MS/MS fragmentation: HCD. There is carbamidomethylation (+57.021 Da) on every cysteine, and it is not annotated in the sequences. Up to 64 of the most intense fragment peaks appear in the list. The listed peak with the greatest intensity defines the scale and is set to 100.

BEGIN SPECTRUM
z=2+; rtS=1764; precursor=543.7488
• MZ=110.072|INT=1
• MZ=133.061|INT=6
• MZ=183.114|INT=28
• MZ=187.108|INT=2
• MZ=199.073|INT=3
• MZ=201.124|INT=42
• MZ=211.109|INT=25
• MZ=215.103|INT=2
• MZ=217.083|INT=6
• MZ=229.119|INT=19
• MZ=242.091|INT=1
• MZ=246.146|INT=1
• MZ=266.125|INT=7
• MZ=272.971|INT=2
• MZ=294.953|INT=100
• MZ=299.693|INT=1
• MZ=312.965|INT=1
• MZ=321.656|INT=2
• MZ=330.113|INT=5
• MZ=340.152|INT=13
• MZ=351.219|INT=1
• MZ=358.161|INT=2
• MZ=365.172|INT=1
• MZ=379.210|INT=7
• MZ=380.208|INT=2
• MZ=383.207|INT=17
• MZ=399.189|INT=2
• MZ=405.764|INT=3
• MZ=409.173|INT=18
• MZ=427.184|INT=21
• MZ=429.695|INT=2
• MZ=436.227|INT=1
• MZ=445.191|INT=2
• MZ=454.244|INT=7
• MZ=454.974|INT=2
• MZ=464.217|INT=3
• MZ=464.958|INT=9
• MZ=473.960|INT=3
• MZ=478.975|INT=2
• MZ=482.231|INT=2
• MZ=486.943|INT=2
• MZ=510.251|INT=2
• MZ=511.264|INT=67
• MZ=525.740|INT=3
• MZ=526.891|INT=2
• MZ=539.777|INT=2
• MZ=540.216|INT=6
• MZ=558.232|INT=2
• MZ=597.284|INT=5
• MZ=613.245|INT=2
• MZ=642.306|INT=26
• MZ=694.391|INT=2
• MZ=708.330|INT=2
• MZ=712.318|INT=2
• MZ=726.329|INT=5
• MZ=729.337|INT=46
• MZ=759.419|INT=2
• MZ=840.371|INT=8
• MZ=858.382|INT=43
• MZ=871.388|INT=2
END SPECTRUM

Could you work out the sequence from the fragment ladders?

The precursor, m/z 543.7488 with charge state 2+, has neutral mass 1085.483 Da.

y ions in order from the C-terminus, measured from water plus a proton (19.018):
y1 133.061: +114.043 = N
y2 246.146: +113.085 = L/I
y3 383.207: +137.061 = H
y4 454.244: +71.037 = A
y5 511.264: +57.020 = G
y6 642.306: +131.042 = M
y7 729.337: +87.031 = S
y8 858.382: +129.045 = E
End of the y ladder to MH+: 228.11 = a mass that would fit D + L/I, or E + V, or M + P

b ladder, starting at 1.007 for a proton, read from the N-terminus:
b2 229.119: +228.112 = a mass that would fit D + L/I, or E + V, or M + P
b3 358.161: +129.042 = E
b4 445.191: +87.030 = S

These steps get as far as <228.112>ESMGAHLN, leaving the gaps open. L stands for leucine or isoleucine, which have the same mass.

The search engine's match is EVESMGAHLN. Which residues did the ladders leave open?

The gap of 228.112 is EV, calculated 228.111.
Peptide mass: 1085.481 Da (calculated).

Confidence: almost certain, 99%
Assigned peaks:
y5: 511.264
y7: 729.337
y8: 858.382
a2: 201.124
y6: 642.306
b2-H2O: 211.109
b4-H2O: 427.184
b2: 229.119
y3: 383.207
b3-H2O: 340.152
y8-H2O: 840.371
internal GAH: 266.125
internal GAHL: 379.210
y4: 454.244
y1: 133.061
internal ES: 217.083
internal ES-H2O: 199.073
y6(2+): 321.656
y8(2+): 429.695
b3: 358.161
b4: 445.191
y7(2+): 365.172
y2: 246.146
Imm-H: 110.072